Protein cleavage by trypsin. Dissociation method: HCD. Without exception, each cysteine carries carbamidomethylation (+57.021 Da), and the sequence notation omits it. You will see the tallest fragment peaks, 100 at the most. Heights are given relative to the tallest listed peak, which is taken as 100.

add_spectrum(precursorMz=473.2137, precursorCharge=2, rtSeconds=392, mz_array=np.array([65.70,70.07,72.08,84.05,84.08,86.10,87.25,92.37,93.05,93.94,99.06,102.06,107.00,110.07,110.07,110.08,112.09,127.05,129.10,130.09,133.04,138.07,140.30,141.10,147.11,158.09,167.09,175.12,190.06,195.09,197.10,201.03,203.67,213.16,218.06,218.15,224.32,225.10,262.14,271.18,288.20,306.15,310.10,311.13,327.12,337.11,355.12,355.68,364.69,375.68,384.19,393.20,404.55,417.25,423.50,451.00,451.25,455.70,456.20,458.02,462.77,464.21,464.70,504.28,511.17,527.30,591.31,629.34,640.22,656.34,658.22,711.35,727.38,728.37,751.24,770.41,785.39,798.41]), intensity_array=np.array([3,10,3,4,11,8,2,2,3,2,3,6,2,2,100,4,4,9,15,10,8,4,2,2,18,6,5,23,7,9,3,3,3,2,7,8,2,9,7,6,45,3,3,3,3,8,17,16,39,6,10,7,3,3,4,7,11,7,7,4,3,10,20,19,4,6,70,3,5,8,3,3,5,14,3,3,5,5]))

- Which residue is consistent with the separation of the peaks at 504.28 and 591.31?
  With a residue mass of 87.03, serine (S) matches the gap of 87.03.

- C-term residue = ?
  Residue: arginine (R).

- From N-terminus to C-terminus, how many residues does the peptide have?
  The peptide has 8 residues.

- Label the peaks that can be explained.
  y1 +R 175.12, y2 +L 288.20, y3 +E 417.25, y4 +S 504.28, y5 +S 591.31, y6 +H 728.37, y6^2 364.69, y7 +G 785.39, y7^2 393.20, b2 +CG 218.06, b3 +H 355.12, y1-NH3 158.09, y2-NH3 271.18, y6-H2O^2 355.68, y7-H2O^2 384.19, b3-H2O 337.11, b5-H2O 511.17, b6-H2O 640.22, a1 133.04, a2 190.06, a3 327.12, prec-H2O^2 464.21, prec-NH3^2 464.70, internal-GH-CO 167.09, internal-GH 195.09, internal-HS-CO 197.10, internal-HS 225.10, Imm-E-H2O 84.05, Imm-L/I 86.10, Imm-E 102.06, Imm-H 110.07, Imm-R-NH3 112.09

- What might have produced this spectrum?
  1. CGHSSELR [99%]

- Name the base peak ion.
  The peak at m/z 110.07 comes from Imm-H, that is, the immonium ion of histidine.

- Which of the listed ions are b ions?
  b2 and b3.

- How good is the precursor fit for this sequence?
  The theoretical value, m/z 473.2140, yields a relative error of -0.6 ppm.

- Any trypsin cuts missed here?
  No, none.